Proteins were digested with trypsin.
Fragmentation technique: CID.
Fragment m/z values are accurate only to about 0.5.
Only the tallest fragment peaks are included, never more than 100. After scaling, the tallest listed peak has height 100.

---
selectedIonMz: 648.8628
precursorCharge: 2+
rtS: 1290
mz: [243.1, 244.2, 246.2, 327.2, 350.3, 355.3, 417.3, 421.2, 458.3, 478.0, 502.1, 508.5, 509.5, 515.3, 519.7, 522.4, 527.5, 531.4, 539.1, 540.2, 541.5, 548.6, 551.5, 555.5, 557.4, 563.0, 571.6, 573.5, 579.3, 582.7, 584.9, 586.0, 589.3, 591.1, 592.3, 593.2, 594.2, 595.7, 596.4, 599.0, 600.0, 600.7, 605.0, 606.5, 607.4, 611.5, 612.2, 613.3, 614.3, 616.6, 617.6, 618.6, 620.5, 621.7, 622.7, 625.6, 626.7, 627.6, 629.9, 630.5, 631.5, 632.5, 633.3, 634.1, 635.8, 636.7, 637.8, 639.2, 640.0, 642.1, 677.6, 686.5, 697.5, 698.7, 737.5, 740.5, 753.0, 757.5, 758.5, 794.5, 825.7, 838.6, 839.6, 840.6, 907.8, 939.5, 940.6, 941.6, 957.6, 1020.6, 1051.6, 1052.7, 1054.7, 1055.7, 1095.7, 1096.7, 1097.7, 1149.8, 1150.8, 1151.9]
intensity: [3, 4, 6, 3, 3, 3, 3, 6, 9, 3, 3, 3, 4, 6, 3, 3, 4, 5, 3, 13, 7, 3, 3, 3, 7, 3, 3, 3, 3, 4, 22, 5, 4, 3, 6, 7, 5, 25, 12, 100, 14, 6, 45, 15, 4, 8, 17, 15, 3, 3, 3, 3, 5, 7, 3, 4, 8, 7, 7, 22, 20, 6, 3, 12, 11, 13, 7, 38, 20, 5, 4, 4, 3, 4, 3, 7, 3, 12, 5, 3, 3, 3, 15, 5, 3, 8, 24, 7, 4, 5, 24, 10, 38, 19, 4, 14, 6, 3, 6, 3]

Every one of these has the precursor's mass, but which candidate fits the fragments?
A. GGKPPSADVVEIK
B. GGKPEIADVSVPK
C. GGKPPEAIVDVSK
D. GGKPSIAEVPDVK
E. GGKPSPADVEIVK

GGKPSIAEVPDVK, labeled D.

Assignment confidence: firm
Labelled peaks:
b3: 243.1
y2: 246.2
y4: 458.3
b6-H2O: 522.4
y5: 557.4
y6: 686.5
y7: 757.5
y7 isotope: 758.5
b9: 839.6
b9 isotope: 840.6
y9-H2O: 939.5
y9-NH3: 940.6
y9-NH3 isotope: 941.6
y9: 957.6
b11: 1051.6
b11 isotope: 1052.7
y10: 1054.7
y10 isotope: 1055.7
b12: 1150.8
b12 isotope: 1151.9